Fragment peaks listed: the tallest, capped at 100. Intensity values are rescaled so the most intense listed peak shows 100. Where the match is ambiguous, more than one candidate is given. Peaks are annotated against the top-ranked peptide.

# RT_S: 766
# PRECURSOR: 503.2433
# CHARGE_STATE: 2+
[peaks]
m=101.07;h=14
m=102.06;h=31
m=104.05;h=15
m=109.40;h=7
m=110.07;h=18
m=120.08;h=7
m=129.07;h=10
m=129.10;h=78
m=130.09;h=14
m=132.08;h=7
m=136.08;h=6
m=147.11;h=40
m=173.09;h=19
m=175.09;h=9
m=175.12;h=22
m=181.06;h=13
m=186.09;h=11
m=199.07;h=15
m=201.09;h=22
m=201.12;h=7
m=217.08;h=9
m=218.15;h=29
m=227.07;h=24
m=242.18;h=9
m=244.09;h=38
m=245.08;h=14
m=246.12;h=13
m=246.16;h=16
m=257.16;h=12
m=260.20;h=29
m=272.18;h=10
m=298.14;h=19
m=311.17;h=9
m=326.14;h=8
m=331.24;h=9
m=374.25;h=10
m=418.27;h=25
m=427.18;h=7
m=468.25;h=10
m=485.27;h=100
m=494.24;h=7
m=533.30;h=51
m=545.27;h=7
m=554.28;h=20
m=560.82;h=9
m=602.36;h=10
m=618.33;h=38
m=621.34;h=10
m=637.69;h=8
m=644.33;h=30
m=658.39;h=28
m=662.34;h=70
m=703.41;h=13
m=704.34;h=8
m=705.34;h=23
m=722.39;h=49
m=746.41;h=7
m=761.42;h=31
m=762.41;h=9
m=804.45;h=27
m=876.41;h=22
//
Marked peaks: 102.06 -> a1, 129.10 -> y1-H2O, 130.09 -> y1-NH3, 147.11 -> y1, 201.12 -> y2-NH3, 217.08 -> a2, 218.15 -> y2, 227.07 -> b2-H2O, 245.08 -> b2, 326.14 -> b3-H2O, 331.24 -> y3, 418.27 -> y4, 494.24 -> prec-H2O 2+, 533.30 -> y5, 644.33 -> y6-H2O, 662.34 -> y6
Peptide call: EDVEDSLAK 0.99
Modifications: none; Bond coverage: 7 of 8; Protein's organism: Acididesulfobacillus acetoxydans; Observed mass: 1004.472 Da; Stretches of unproven order: E1-D2

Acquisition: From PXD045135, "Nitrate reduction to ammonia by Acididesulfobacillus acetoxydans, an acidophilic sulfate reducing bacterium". Origin (species): Acididesulfobacillus acetoxydans. Sample details: strain: DSM 29876; material: cells; medium: anoxic basal medium with glycerol and yeast extract; time: mid-exponential phase; treatment: sulfate as electron acceptor (20 mM sulfate). Digestion was done with trypsin. Instrument: Orbitrap Exploris 480, HCD.